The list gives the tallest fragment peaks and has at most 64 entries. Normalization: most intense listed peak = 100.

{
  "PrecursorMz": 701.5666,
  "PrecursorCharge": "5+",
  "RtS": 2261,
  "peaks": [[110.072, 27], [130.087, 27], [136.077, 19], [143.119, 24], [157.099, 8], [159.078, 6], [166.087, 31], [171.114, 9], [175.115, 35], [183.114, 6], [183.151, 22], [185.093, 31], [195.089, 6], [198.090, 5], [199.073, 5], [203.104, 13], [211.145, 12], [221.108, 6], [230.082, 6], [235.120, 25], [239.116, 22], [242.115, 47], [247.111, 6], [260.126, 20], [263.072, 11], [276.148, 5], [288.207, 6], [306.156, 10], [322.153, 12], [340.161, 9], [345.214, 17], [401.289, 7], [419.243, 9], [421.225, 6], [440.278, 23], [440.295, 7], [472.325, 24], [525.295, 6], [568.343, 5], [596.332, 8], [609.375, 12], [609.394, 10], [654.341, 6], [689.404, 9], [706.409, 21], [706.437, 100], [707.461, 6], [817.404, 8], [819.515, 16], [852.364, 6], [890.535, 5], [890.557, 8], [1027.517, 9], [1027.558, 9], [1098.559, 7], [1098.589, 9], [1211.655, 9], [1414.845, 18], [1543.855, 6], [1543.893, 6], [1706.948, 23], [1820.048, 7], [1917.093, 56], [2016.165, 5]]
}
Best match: [iTRAQ8plex]-TTGIVM[Oxidation]DSGDGVTHTVPIYEGYALPHAILR
Posterior probability: 0.60
Runners-up: none found
Measured neutral mass: 3502.797 Da
Fragment assignments:
ion	m/z
y2 +LR	288.207
y3 +I	401.289
y4 +A	472.325
y5 +H	609.375
y6 +P	706.437
y7 +L	819.515
y8 +A	890.557
y6-NH3	689.404
y6-NH3^2+	345.214
int(PHA)	306.156
int(THT-H2O)	322.153
int(THT)	340.161
int(ALPH)	419.243
imm. H	110.072
imm. Y	136.077

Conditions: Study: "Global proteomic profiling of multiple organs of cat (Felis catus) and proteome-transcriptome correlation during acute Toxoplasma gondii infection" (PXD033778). The sample was prepared from Felis catus. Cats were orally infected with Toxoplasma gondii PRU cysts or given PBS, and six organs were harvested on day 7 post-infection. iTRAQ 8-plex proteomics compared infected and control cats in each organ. Proteins were digested with trypsin. MS/MS acquired on TripleTOF 5600.